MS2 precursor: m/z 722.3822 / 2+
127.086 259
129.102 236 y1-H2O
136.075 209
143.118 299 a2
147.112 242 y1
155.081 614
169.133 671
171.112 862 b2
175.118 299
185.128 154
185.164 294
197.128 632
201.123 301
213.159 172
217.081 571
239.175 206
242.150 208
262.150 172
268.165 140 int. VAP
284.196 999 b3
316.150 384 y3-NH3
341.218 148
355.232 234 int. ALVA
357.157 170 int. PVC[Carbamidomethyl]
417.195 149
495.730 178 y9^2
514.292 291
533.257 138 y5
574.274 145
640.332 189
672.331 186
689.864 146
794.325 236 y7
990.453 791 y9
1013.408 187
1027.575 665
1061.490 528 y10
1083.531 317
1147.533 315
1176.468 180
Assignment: VALVAPVC[Carbamidomethyl]TAEGEK (confidence 90%)
Modifications: carbamidomethylation on C8 | Cleavages seen: 7 of 13 | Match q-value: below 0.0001 | Source protein: protein-synthesizing GTPase (PANT1444_LOCUS15271, A0A7S0EZC6) | Location: 449-462 | Observed mass: 1442.750 Da

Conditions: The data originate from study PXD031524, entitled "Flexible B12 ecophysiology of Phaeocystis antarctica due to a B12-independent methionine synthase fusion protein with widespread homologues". Sample source (organism): Phaeocystis antarctica. Protein digestion was performed with trypsin. These spectra were measured on Q Exactive.